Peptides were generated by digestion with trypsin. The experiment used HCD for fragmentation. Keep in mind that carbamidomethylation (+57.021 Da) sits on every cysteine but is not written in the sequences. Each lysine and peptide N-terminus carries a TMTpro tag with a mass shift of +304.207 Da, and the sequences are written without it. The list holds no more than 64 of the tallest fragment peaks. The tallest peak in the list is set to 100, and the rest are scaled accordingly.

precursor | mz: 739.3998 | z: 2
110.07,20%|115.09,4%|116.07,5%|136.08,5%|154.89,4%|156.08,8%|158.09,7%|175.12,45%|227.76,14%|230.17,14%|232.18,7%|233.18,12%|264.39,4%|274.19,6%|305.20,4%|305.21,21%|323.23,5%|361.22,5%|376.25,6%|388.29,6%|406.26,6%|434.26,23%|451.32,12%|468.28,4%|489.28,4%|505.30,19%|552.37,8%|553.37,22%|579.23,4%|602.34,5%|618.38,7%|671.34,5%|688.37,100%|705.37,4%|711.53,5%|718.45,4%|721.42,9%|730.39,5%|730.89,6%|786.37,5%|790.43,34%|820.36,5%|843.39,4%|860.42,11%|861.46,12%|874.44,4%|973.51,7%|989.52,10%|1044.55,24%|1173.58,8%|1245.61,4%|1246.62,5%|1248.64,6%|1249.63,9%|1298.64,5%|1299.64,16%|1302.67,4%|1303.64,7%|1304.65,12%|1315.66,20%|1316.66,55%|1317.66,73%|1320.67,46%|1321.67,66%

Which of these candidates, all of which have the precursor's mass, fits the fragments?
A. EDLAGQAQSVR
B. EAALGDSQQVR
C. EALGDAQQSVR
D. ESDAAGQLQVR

Select C (EALGDAQQSVR).

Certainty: 99%
Fragment annotation:
688.37 y6
175.12 y1
790.43 b5
1044.55 y10
434.26 b1
305.21 cleaved tag
505.30 b2
861.46 b6
860.42 y8
989.52 b7
158.09 y1-NH3
618.38 b3
973.51 y9
406.26 a1
274.19 y2
730.89 prec-NH3++
361.22 y3
671.34 y6-NH3
786.37 y7-NH3
730.39 prec-H2O++
489.28 y4
843.39 y8-NH3